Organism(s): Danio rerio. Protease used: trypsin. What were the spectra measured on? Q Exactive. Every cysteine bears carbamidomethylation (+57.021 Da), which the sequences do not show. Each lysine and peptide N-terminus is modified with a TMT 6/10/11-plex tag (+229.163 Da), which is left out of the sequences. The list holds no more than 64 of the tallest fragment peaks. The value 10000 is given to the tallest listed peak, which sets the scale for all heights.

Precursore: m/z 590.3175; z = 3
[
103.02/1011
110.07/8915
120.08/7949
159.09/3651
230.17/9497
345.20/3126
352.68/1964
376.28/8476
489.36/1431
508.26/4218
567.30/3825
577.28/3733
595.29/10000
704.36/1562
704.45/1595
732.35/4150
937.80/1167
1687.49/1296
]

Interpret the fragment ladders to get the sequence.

The precursor ion at m/z 590.3175 carries charge 3+, so its neutral mass is 1767.931 Da.

From the C-terminus, the y series, with water plus one proton (19.018) as its origin:
y1 376.28: +357.26 = K(+229.16)
y2 489.36: +113.08 = L/I
y4 704.45: +215.09 = a gap that could be N + T, or Q + S
Taking the last y ion from MH+ leaves 1064.49 = an unresolved gap

The b-ion series, read from the N-terminus, with a start of 1.007 (one proton):
b1 345.20: +344.19 = D with the terminal +229.16
b2 508.26: +163.06 = Y
b3 595.29: +87.03 = S
b4 732.35: +137.06 = H

Given the precursor mass, the b ion at 732.35 and the y ion at 704.45 break bonds that are 333.15 apart: a gap that could be F + W

Putting the steps together: DYSH{333.15}{215.09}LK. This is not a full sequence. Leu and Ile weigh the same, so both are written L.

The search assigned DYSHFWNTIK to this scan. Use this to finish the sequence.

333.15 Da is FW, whose residues add up to 333.148.
215.09 Da is NT, whose residues add up to 215.091.
Total: 1767.935 Da calculated, 1767.931 Da from the precursor.

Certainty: 99%
Peak labels: imm(H) at 110.07; imm(F) at 120.08; imm(W) at 159.09; whole tag at 230.17; b1+ at 345.20; y1+ at 376.28; y2+ at 489.36; b2+ at 508.26; a3+ at 567.30; b3-H2O+ at 577.28; b3+ at 595.29; a4+ at 704.36; y4+ at 704.45; b4+ at 732.35